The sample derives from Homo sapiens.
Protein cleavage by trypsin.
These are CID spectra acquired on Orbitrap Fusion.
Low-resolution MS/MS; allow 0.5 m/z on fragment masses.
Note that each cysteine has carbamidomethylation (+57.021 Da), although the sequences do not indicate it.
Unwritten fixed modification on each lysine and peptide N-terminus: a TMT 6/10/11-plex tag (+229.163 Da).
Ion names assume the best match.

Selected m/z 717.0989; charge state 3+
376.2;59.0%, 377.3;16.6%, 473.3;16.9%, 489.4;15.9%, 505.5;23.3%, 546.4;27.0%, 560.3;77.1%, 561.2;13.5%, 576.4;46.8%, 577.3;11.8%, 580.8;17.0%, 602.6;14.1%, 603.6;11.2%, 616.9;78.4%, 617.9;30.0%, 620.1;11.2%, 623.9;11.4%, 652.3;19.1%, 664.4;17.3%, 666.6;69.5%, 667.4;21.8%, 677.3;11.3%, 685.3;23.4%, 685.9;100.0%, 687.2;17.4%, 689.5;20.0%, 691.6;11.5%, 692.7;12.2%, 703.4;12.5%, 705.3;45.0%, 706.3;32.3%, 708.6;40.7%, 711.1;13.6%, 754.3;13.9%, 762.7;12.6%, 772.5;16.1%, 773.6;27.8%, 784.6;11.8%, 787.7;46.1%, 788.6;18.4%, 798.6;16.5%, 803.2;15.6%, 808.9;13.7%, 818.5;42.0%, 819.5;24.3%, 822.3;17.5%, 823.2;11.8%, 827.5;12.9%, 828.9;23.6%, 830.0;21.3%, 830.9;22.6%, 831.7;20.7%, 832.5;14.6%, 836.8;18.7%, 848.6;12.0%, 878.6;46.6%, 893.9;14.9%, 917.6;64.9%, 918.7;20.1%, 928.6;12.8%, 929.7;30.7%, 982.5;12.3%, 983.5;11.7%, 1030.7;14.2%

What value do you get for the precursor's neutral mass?
The value is 2148.275 Da, the product of (m/z − 1.00728) and 3.

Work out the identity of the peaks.
376.2,y1
377.3,y1 isotope
489.4,y2
560.3,b8++
576.4,y3
577.3,y3 isotope
616.9,b9++
666.6,b10++
689.5,y10++
705.3,y4
711.1,prec-H2O+++
772.5,b5
787.7,b12++
818.5,y5
819.5,y5 isotope
830.9,b13++
878.6,b14-H2O++
917.6,y6
918.7,y6 isotope
982.5,b7
1030.7,y7

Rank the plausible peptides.
VMPSQPLHIVLESLK - 0.99